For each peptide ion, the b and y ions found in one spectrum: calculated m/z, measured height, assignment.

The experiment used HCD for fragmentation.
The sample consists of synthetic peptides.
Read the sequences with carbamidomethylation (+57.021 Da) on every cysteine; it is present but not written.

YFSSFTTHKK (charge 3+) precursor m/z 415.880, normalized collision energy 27
147.113 -> 8 "y1+", 275.208 -> 8 "y2+", 307.685 -> 3 "y5++", 311.139 -> 10 "b2+", 381.219 -> 18 "y6++"
412.267 -> 8 "y3+", 424.735 -> 23 "y7++", 468.251 -> 100 "y8++", 513.314 -> 13 "y4+", 541.785 -> 49 "y9++"
614.362 -> 23 "y5+", 761.430 -> 15 "y6+", 848.462 -> 13 "y7+", 935.495 -> 5 "y8+"

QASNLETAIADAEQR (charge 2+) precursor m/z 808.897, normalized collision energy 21
175.119 -> 4 "y1+", 200.103 -> 20 "b2+", 287.135 -> 4 "b3+", 303.178 -> 13 "y2+", 401.178 -> 7 "b4+"
432.220 -> 13 "y3+", 503.257 -> 22 "y4+", 514.262 -> 20 "b5+", 618.284 -> 39 "y5+", 643.305 -> 17 "b6+"
689.321 -> 100 "y6+", 744.352 -> 9 "b7+", 802.405 -> 61 "y7+", 815.389 -> 13 "b8+", 873.442 -> 39 "y8+"
928.473 -> 20 "b9+", 974.490 -> 65 "y9+", 999.511 -> 9 "b10+", 1103.533 -> 54 "y10+", 1114.537 -> 7 "b11+"
1185.575 -> 2 "b12+", 1216.617 -> 13 "y11+", 1314.617 -> 4 "b13+", 1330.660 -> 9 "y12+", 1417.692 -> 17 "y13+"

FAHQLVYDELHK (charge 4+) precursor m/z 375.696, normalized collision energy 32
142.589 -> 3 "y2++", 147.113 -> 42 "y1+", 178.589 -> 4 "b3++", 199.132 -> 6 "y3++", 219.113 -> 3 "b2+"
242.619 -> 7 "b4++", 263.653 -> 3 "y4++", 284.172 -> 100 "y2+", 299.161 -> 3 "b5++", 321.166 -> 7 "y5++"
356.172 -> 44 "b3+", 397.256 -> 34 "y3+", 402.698 -> 20 "y6++", 484.230 -> 39 "b4+", 526.298 -> 39 "y4+"
597.314 -> 35 "b5+", 641.325 -> 89 "y5+", 696.383 -> 13 "b6+", 804.389 -> 52 "y6+", 903.457 -> 5 "y7+"
974.473 -> 2 "b8+"

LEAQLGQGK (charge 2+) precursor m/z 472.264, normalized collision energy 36
147.113 -> 8 "y1+", 204.134 -> 48 "y2+", 243.134 -> 89 "b2+", 332.193 -> 19 "y3+", 389.214 -> 100 "y4+"
442.230 -> 4 "b4+", 502.298 -> 86 "y5+", 612.335 -> 12 "b6+", 630.357 -> 14 "y6+", 701.394 -> 87 "y7+"
830.437 -> 28 "y8+"

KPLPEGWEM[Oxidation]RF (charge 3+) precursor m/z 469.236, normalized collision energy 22
166.086 -> 7 "y1+", 226.155 -> 13 "b2+", 235.115 -> 2 "y3++", 283.171 -> 3 "b5++", 299.636 -> 8 "y4++"
311.682 -> 3 "b6++", 322.187 -> 6 "y2+", 339.239 -> 34 "b3+", 392.676 -> 20 "y5++", 404.721 -> 17 "b7++"
421.187 -> 10 "y6++", 436.292 -> 7 "b4+", 469.223 -> 63 "y3+", 534.234 -> 23 "y8++", 542.760 -> 1 "b9++"
565.334 -> 25 "b5+", 590.776 -> 6 "y9++", 598.265 -> 100 "y4+", 620.811 -> 6 "b10++", 622.356 -> 58 "b6+"
639.303 -> 2 "y10++", 784.345 -> 8 "y5+", 808.435 -> 20 "b7+", 841.366 -> 11 "y6+", 937.478 -> 1 "b8+"
970.409 -> 1 "y7+"

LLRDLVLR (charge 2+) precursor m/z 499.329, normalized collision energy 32
175.119 -> 100 "y1+", 227.175 -> 10 "b2+", 288.203 -> 11 "y2+", 355.732 -> 3 "b6++", 383.277 -> 11 "b3+"
386.245 -> 12 "y6++", 387.271 -> 6 "y3+", 442.787 -> 10 "y7++", 498.303 -> 34 "b4+", 500.355 -> 39 "y4+"
611.388 -> 16 "b5+", 615.382 -> 38 "y5+", 710.456 -> 65 "b6+", 823.540 -> 46 "b7+"

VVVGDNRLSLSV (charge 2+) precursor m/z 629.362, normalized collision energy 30
118.086 -> 6 "y1+", 199.144 -> 84 "b2+", 205.118 -> 34 "y2+", 298.213 -> 7 "b3+", 318.202 -> 2 "y3+"
355.234 -> 2 "b4+", 405.234 -> 3 "y4+", 470.764 -> 2 "b9++", 480.759 -> 2 "y9++", 530.293 -> 19 "y10++"
570.822 -> 2 "b11++", 579.828 -> 2 "y11++", 674.420 -> 2 "y6+", 740.405 -> 4 "b7+", 788.462 -> 10 "y7+"
853.489 -> 5 "b8+", 903.489 -> 8 "y8+", 940.521 -> 11 "b9+", 960.511 -> 72 "y9+", 1053.605 -> 17 "b10+"
1059.579 -> 100 "y10+", 1140.637 -> 3 "b11+", 1158.648 -> 6 "y11+"

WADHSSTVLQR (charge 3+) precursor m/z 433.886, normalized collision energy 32
175.119 -> 25 "y1+", 208.634 -> 4 "y3++", 303.178 -> 35 "y2+", 416.262 -> 100 "y3+", 464.254 -> 22 "y8++"
510.210 -> 4 "b4+", 515.330 -> 38 "y4+", 521.767 -> 6 "y9++", 557.286 -> 19 "y10++", 597.242 -> 2 "b5+"
616.378 -> 28 "y5+", 684.274 -> 2 "b6+", 703.410 -> 37 "y6+", 785.321 -> 4 "b7+", 790.442 -> 44 "y7+"
927.501 -> 2 "y8+"

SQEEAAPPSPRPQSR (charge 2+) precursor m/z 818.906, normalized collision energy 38
175.119 -> 38 "y1+", 216.098 -> 69 "b2+", 262.151 -> 7 "y2+", 345.140 -> 38 "b3+", 462.754 -> 3 "y8++"
474.183 -> 24 "b4+", 487.262 -> 41 "y4+", 511.281 -> 100 "y9++", 545.220 -> 17 "b5+", 546.799 -> 17 "y10++"
582.318 -> 38 "y11++", 616.257 -> 7 "b6+", 646.839 -> 24 "y12++", 711.360 -> 10 "y13++", 740.416 -> 7 "y6+"
924.501 -> 14 "y8+", 1021.554 -> 41 "y9+", 1092.591 -> 10 "y10+", 1150.549 -> 7 "b11+", 1163.628 -> 7 "y11+"
1421.713 -> 3 "y13+", 1462.692 -> 3 "b14+"